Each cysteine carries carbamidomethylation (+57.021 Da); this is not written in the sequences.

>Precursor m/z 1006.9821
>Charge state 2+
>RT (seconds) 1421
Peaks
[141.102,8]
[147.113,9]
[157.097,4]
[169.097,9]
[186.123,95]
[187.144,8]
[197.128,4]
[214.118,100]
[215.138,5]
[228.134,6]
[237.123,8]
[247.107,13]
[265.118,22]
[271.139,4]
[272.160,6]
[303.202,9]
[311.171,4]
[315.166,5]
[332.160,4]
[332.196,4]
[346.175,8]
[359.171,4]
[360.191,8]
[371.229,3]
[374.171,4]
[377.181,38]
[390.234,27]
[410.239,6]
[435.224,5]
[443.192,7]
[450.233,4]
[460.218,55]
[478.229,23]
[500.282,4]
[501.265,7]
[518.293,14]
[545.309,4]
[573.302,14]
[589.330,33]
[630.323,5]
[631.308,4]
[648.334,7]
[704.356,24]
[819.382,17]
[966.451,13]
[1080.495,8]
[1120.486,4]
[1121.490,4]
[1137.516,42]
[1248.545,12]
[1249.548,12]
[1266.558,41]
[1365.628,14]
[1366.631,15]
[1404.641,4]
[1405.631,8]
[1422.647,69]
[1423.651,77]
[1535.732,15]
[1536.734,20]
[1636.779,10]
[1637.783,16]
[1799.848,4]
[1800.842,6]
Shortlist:
  NVYTIGVEGNFDDAQSGVK 99%
Precursor error: +0.5 ppm; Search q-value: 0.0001; From protein: Threonine synthase (Cthe_1381, A3DF84); Protein positions: 187-205; Species: Acetivibrio thermocellus
Assignments: 147.113 = y1, 157.097 = int. GV, 186.123 = a2, 187.144 = int. TI-CO, 197.128 = int. TI-H2O, 214.118 = b2, 215.138 = int. TI, 237.123 = int. YT-CO, 247.107 = int. YT-H2O, 265.118 = int. YT, 272.160 = int. TIG, 303.202 = y3, 359.171 = b3-H2O, 371.229 = int. TIGV, 377.181 = b3, 390.234 = y4, 435.224 = int. YTIG, 450.233 = a4, 460.218 = b4-H2O, 478.229 = b4, 500.282 = y5-H2O, 501.265 = y5-NH3, 518.293 = y5, 573.302 = b5-H2O, 589.330 = y6, 630.323 = b6-H2O, 631.308 = b6-NH3, 648.334 = b6, 704.356 = y7, 819.382 = y8, 966.451 = y9, 1080.495 = y10, 1120.486 = y11-NH3, 1121.490 = y11-NH3 13C, 1137.516 = y11, 1248.545 = y12-H2O, 1249.548 = y12-H2O 13C, 1266.558 = y12, 1365.628 = y13, 1366.631 = y13 13C, 1404.641 = y14-H2O, 1405.631 = y14-NH3, 1422.647 = y14, 1423.651 = y14 13C, 1535.732 = y15, 1536.734 = y15 13C, 1636.779 = y16, 1637.783 = y16 13C, 1799.848 = y17, 1800.842 = y17 13C

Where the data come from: Sample conditions: organism: SEM1b microbial consortium (Ruminiclostridium thermocellum, Coprothermobacter proteolyticus, Methanothermobacter thermautotrophicus and others); material: cells from culture; medium: spruce cellulose medium; time: 18 h. Digestion: trypsin. Instrument: Q Exactive (fragmentation by HCD).